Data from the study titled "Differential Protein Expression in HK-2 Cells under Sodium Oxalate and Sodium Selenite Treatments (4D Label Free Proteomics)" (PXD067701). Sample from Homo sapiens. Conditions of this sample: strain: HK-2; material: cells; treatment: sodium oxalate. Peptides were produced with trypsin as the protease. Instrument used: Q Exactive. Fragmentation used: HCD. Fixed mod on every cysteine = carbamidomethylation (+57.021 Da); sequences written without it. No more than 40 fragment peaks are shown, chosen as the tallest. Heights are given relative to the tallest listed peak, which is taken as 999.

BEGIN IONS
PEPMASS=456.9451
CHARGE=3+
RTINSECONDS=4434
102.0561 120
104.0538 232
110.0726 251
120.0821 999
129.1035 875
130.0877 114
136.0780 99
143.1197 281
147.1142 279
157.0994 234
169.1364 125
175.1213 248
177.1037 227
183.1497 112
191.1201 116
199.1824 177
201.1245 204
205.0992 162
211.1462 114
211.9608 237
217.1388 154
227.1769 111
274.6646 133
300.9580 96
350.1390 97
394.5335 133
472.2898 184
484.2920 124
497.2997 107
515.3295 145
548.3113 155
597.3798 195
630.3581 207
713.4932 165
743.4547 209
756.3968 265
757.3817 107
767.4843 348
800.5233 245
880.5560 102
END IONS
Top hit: VGFANLGILHVTK
Match confidence: firm
Chemical formula: C64H105N17O16
Calculated monoisotopic mass: 1367.7925 Da
Cleavages seen: 6 of 12
Protein: Nuclear factor NF-kappa-B p105 subunit (NFKB1, P19838)
Protein positions: 134-146
Termini: one end was not made by the enzyme
Fragment assignments: y1 (147.1142), y4 (484.2920), y5 (597.3798), y7 (767.4843), y8 (880.5560), b2 (157.0994), y1-NH3 (130.0877), a2 (129.1035), int. GF-CO (177.1037), int. IL-CO (199.1824), int. VT (201.1245), int. GF (205.0992), int. IL (227.1769), immonium H (110.0726), immonium F (120.0821)